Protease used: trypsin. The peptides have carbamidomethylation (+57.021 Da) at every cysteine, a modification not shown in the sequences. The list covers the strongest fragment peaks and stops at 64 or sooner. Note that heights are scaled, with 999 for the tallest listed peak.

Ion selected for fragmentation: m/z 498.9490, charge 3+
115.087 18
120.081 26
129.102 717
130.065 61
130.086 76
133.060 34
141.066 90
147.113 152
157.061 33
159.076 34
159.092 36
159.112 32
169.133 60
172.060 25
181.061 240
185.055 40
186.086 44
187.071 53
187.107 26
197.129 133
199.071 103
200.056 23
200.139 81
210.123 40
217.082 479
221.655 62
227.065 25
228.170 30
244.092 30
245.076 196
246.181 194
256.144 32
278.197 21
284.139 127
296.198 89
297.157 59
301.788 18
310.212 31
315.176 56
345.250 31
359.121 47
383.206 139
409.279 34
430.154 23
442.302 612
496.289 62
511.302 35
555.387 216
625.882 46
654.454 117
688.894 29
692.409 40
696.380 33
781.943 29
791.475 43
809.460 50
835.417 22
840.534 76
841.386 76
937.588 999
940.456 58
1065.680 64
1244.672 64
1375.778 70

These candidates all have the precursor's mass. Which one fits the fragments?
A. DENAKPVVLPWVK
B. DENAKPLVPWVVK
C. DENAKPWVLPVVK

DENAKPWVLPVVK, option C. Matched fragment ions of the b and y series: 9 for A, 10 for B and 17 for C.

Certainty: near certain, 99%
Assigned peaks:
mz,ion
129.10,y1-H2O
130.09,y1-NH3
147.11,y1
159.09,imm W
169.13,int(PV-CO)
186.09,int(NA)
197.13,int(PV)
200.14,int(AK)
217.08,a2
221.66,y4++
227.07,b2-H2O
228.17,y2-H2O
244.09,int(EN)
245.08,b2
246.18,y2
256.14,int(PW-CO)
278.20,y5++
284.14,int(PW)
296.20,int(PVV)
310.21,int(VLP)
345.25,y3
359.12,b3
383.21,int(PWV)
409.28,int(VLPV)
430.15,b4
442.30,y4
496.29,int(PWVL)
511.30,int(KPWV)
555.39,y5
625.88,y11++
654.45,y6
692.41,int(PWVLPV)
840.53,y7
841.39,b7
937.59,y8
940.46,b8
1065.68,y9